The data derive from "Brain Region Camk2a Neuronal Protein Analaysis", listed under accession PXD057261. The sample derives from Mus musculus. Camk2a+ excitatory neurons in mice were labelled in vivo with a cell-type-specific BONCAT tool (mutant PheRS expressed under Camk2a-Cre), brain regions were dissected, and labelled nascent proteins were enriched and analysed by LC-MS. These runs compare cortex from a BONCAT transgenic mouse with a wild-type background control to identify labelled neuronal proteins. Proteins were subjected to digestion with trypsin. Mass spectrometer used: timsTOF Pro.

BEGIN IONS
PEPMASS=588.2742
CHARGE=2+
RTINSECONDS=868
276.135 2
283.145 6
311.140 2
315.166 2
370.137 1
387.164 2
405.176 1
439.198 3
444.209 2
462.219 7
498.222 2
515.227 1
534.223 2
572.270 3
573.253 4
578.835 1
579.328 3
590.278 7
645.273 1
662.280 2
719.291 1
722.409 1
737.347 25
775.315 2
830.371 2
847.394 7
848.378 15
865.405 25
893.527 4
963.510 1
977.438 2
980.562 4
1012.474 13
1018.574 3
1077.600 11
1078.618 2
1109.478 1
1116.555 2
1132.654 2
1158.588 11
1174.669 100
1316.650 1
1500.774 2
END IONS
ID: YFQFQEEGK
Certainty: confident
Chemical formula: C55H74N12O17; Calculated monoisotopic mass: 1174.5295 Da; Precursor error: +3.7 ppm; Share of listed intensity explained: 44%; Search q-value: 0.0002; Observed mass: 1174.534 Da
Assignments:
* 462.219 = y4
* 590.278 = y5
* 737.347 = y6
* 865.405 = y7
* 1012.474 = y8
* 311.140 = b2
* 439.198 = b3
* 315.166 = y3-H2O
* 444.209 = y4-H2O
* 572.270 = y5-H2O
* 573.253 = y5-NH3
* 847.394 = y7-H2O
* 848.378 = y7-NH3
* 498.222 = y8-NH3++
* 283.145 = a2
* 276.135 = int(FQ)
* 387.164 = int(FQE-H2O)
* 405.176 = int(FQE)
* 534.223 = int(FQEE)